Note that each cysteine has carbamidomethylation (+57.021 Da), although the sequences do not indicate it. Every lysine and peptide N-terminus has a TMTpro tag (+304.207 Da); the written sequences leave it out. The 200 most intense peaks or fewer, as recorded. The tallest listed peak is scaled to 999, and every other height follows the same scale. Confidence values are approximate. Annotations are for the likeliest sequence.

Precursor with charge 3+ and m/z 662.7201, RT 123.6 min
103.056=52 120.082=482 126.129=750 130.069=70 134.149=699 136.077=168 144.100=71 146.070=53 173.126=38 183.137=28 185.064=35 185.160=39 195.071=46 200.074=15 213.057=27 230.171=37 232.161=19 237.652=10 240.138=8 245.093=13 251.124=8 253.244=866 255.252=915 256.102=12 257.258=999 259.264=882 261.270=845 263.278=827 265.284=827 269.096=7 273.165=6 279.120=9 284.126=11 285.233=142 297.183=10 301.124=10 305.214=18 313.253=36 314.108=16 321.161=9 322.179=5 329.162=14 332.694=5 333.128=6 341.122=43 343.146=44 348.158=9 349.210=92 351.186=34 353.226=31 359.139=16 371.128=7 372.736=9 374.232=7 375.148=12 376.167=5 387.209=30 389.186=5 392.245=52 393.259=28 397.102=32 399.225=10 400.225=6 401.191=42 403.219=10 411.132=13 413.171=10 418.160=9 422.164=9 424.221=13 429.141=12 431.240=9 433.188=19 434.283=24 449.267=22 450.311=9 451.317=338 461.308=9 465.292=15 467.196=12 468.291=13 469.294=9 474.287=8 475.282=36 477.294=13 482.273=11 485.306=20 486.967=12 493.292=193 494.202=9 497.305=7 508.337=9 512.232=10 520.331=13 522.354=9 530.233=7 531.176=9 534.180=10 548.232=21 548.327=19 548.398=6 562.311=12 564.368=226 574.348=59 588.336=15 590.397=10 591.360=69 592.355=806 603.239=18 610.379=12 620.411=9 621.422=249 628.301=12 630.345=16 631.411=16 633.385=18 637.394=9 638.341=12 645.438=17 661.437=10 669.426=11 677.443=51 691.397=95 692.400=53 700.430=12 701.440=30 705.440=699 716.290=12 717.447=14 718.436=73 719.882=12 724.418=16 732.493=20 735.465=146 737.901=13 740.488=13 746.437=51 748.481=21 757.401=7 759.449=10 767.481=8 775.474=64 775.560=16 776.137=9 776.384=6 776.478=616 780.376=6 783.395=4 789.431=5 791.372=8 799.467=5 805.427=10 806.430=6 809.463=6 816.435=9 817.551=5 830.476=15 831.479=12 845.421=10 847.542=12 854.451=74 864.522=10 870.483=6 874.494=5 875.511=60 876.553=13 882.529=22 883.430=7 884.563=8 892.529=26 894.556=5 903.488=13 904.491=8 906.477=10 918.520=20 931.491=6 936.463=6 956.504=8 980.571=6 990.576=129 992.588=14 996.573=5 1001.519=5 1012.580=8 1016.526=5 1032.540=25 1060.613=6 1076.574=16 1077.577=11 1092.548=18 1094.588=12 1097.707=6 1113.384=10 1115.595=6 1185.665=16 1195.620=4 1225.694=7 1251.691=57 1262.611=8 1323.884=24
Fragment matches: 592.355 [b3] | 126.129 [reporter] | 705.440 [b4] | 134.149 [reporter] | 776.478 [b5] | 120.082 [imm. F] | 451.317 [y1] | 621.422 [y3] | 564.368 [a3] | 493.292 [b2] | 735.465 [y4] | 990.576 [b7] | 718.436 [y4-NH3] | 574.348 [b3-H2O] | 1251.691 [b9] | 392.245 [b1] | 677.443 [a4] | 475.282 [b2-H2O] | 882.529 [y5] | 748.481 [a5] | 305.214 [tag ion] | 465.292 [a2] | 996.573 [y6]
Peptide: STVLAVDNFNGIK - confident
Modified residues: only the fixed ones; Monoisotopic mass: 1985.1443 Da; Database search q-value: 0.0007; Observed mass: 1985.138 Da; Order not fixed by the main ion series: V6-D7, G11-I12

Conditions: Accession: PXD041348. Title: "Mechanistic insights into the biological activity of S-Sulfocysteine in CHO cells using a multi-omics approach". Source species: Cricetulus griseus. Experimental condition: run type: fraction series; strain: CHO-K1 GS; material: cells; extract: tryptic peptides, high pH reversed-phase fraction; fraction: fraction 3. enzyme=trypsin. These spectra were measured on timsTOF Pro.